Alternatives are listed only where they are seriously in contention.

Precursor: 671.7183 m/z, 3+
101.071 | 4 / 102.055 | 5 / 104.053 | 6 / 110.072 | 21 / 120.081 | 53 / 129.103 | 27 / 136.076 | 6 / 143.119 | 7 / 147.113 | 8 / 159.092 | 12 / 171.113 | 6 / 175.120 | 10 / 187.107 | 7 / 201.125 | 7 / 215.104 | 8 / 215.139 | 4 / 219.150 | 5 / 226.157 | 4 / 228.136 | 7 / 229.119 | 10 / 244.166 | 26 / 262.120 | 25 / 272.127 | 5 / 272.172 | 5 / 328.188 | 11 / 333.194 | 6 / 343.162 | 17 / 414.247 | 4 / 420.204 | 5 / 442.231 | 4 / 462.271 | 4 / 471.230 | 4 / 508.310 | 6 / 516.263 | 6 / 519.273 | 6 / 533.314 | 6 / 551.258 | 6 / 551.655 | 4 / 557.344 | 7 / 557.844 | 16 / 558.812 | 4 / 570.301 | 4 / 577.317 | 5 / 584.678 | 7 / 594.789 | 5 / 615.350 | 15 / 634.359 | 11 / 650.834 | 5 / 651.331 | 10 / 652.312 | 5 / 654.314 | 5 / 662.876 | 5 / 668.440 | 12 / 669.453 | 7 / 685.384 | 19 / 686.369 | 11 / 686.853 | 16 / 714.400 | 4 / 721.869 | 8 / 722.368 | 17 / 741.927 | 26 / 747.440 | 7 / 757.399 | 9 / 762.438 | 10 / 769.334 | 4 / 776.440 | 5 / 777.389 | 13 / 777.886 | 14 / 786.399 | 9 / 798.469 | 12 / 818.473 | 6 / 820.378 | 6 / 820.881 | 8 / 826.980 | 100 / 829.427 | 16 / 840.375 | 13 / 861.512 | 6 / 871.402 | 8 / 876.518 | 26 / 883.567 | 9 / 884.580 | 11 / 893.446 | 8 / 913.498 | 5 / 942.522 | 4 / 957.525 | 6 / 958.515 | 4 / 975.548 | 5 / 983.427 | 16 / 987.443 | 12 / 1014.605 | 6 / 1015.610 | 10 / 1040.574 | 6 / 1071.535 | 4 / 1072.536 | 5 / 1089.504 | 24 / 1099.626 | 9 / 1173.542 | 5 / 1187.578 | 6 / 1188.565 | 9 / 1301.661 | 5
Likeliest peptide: GGFVGLLTHRDILSATISR
Est. probability: 0.99
Chemical formula: C89H149N27O26; Calculated mass: 2012.1167 Da; Mass error: +8.1 ppm; Share of listed intensity explained: 32%; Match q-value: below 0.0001; Order not shown by the fragments: G1-F3, T8-R10, S14-S18
Fragment annotation: 110.072 (imm(H)) | 120.081 (imm(F)) | 175.120 (y1) | 262.120 (b3) | 577.317 (b11++) | 584.678 (y16+++) | 634.359 (y6) | 685.384 (y12++) | 741.927 (y13++) | 747.440 (y7) | 798.469 (y14++) | 818.473 (y15-NH3++) | 826.980 (y15++) | 876.518 (y16++) | 975.548 (y9)
Looks chimeric with: AGVDVQAALDDSLSHASLSR/3 at m/z 671.34, with 228.136 (b3) | 343.162 (b4) | 442.231 (b5) | 462.271 (y4) | 757.399 (y7) | 1187.578 (y11)

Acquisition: The study covers Nitratidesulfovibrio vulgaris str. Hildenborough and Methanococcus maripaludis S2. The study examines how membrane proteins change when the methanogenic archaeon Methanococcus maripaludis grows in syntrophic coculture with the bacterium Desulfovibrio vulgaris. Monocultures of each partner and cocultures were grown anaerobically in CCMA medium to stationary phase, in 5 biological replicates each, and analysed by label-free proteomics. The sample: material: whole cells; medium: CCMA medium, anaerobic, 37 °C; time: stationary phase. Digest: trypsin. The peptide ions were fragmented by HCD; the mass spectrometer was Orbitrap Exploris 480.